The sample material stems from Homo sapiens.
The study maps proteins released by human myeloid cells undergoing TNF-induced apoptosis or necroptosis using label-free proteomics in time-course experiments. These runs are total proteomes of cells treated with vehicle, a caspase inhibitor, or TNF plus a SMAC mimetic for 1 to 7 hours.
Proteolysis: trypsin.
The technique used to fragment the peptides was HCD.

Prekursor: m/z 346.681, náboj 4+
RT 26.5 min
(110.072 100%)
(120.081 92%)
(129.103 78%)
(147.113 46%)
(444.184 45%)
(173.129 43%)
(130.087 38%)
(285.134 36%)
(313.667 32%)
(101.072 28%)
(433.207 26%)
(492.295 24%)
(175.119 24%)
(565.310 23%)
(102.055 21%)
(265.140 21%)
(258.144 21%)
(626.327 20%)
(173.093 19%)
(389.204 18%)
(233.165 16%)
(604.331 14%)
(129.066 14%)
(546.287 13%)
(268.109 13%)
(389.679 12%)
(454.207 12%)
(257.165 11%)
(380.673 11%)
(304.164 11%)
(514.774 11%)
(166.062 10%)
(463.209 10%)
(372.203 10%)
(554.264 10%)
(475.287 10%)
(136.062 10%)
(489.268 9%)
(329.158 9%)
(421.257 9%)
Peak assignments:
  110.072 imm H
  120.081 imm F
  129.103 y1-H2O
  147.113 y1
  130.087 y1-NH3
  101.072 imm Q
  102.055 imm E
  258.144 y2-NH3
  389.204 y10 3+
  604.331 y5
  514.774 y9 2+
  475.287 y4
Sequence: AFHSSLHESIQK, probability 90%
PTMs: none | Explained intensity: 49% | Backbone bonds with an ion: 5 of 11 | Organism: Homo sapiens